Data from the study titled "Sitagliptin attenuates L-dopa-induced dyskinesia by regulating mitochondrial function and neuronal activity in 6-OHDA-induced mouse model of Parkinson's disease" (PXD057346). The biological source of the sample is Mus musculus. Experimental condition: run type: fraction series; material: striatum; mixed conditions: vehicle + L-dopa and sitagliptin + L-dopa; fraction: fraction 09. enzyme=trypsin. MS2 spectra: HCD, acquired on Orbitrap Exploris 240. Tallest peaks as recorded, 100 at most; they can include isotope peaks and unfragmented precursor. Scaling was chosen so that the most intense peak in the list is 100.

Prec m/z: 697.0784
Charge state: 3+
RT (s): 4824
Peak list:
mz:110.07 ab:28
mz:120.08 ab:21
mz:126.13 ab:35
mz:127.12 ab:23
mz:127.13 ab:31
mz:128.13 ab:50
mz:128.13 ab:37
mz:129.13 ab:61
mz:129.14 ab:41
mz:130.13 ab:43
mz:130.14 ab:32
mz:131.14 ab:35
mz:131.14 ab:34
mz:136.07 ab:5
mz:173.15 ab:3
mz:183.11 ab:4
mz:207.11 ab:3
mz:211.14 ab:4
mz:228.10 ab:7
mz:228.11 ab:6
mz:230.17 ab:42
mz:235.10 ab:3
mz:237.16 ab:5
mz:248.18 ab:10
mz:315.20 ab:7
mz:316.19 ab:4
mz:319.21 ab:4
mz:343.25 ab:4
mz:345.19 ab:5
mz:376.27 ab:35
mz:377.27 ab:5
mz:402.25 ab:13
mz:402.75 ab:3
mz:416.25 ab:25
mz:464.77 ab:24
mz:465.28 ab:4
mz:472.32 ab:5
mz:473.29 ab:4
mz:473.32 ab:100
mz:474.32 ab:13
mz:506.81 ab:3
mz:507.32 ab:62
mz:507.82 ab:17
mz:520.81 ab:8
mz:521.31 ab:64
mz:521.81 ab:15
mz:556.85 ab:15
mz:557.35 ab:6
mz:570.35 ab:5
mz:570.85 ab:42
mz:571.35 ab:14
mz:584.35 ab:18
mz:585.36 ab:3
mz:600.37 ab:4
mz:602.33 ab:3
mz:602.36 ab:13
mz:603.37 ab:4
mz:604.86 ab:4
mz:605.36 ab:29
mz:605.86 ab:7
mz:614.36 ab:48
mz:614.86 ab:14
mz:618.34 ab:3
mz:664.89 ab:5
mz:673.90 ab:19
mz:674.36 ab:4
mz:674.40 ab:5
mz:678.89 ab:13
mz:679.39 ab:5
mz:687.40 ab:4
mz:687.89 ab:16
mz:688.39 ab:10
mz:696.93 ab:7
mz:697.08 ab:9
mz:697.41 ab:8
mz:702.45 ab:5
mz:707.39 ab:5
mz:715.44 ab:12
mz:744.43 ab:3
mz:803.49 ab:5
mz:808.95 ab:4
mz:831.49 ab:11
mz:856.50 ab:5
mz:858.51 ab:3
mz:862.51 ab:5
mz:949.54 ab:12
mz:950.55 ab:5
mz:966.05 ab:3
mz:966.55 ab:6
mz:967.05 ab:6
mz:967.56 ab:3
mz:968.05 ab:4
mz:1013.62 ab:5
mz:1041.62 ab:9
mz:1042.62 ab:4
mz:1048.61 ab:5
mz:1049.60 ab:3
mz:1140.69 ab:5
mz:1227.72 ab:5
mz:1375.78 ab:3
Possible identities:
1) [+229.1629]-DK[+229.1629]EPLVSFLEPK[+229.1629] 0.99
PTMs: a TMT 6/10/11-plex tag on the N-terminus, a TMT 6/10/11-plex tag on K2 and a TMT 6/10/11-plex tag on K12
Elemental formula: C89[13C]12H164N17[15N]3O26
Monoisotopic mass: 2088.2439 Da
Matched intensity: 77%
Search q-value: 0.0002
From protein: Zinc finger homeobox protein 3 (Zfhx3, Q61329)
Protein positions: 332-343
Neutral mass: 2088.213 Da
Order not fixed by the main ion series: none
Interpreted peaks: 376.27 y_1 +K[+229.1629], 473.32 y_2 +P, 237.16 y_2^2, 602.36 y_3 +E, 715.44 y_4 +L, 862.51 y_5 +F, 949.54 y_6 +S, 1048.61 y_7 +V, 345.19 b_1 +[+229.1629]-D, 702.45 b_2 +K[+229.1629], 831.49 b_3 +E, 416.25 b_3^2, 464.77 b_4^2 +P, 1041.62 b_5 +L, 521.31 b_5^2, 1140.69 b_6 +V, 570.85 b_6^2, 1227.72 b_7 +S, 614.36 b_7^2, 687.89 b_8^2 +F, 744.43 b_9^2 +L, 808.95 b_10^2 +E, 584.35 y_3-H2O, 605.36 b_7-H2O^2, 678.89 b_8-H2O^2, 803.49 a_3, 1013.62 a_5, 697.08 p^3, 207.11 internal-SF-CO, 211.14 internal-PL, 235.10 internal-SF, 120.08 immonium F, 230.17 whole tag, 126.13 reporter, 127.12 reporter, 127.13 reporter, 128.13 reporter, 128.13 reporter, 129.13 reporter, 129.14 reporter, 130.13 reporter, 130.14 reporter, 131.14 reporter, 131.14 reporter, 377.27 y_1 13C, 465.28 b_4^2 13C, 474.32 y_2 13C, 521.81 b_5^2 13C, 571.35 b_6^2 13C, 585.36 y_3-H2O 13C, 603.37 y_3 13C, 605.86 b_7-H2O^2 13C, 614.86 b_7^2 13C, 679.39 b_8-H2O^2 13C, 688.39 b_8^2 13C, 950.55 y_6 13C, 1042.62 b_5 13C